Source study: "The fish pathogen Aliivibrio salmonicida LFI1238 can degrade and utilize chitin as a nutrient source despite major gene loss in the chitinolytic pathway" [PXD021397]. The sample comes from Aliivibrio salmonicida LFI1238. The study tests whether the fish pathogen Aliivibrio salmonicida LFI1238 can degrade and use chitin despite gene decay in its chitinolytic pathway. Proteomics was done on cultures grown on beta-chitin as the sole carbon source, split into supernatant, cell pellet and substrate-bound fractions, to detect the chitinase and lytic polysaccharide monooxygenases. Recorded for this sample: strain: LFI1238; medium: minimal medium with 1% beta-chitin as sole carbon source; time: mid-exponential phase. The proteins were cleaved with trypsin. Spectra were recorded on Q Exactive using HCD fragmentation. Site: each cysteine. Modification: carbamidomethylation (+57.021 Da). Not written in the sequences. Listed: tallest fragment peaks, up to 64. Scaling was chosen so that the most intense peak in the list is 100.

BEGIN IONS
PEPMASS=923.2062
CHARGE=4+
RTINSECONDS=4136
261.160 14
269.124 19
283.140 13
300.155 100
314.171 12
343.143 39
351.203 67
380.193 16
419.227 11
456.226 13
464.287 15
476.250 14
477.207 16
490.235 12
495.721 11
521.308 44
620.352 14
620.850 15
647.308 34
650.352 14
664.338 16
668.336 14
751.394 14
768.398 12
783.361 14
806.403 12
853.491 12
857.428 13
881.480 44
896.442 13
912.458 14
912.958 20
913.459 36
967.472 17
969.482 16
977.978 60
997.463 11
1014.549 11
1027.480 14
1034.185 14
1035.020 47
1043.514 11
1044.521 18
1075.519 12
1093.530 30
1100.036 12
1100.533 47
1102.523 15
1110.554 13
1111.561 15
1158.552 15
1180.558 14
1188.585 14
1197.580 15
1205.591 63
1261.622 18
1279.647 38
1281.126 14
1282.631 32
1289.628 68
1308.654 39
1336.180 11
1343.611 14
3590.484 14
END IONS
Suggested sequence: GELFGPNGPQLPAPNMLMMDRIPLMSETEGLFGK isolated at M+2
Confidence: moderate, 80%
Competing matches: GELFGPN(+0.98)GPQLPAPNMLMMDRIPLMSETEGLFGK isolated at M+1 - very low, 5%
Organism: Aliivibrio salmonicida
Observed mass: 3688.796 Da (M+2 peak)
Assignments, assuming the first: y5++ 261.160, int. GPN 269.124, int. GPQ 283.140, b3 300.155, int. PNM 343.143, y3 351.203, int. PAPN 380.193, int. PNML 456.226, y4 464.287, y5 521.308, y6 650.352, y7 751.394, y16++ 912.458, y16++ isotope 912.958, y16++ 2nd isotope 913.459, y9 967.472, a10 969.482, y17++ 977.978, b10 997.463, b11-NH3 1093.530, y19++ 1100.036, y19++ isotope 1100.533, b11 1110.554, b11 isotope 1111.561, y21++ 1205.591, b13-NH3 1261.622, y23-NH3++ 1281.126, y23++ 1289.628, y12 1308.654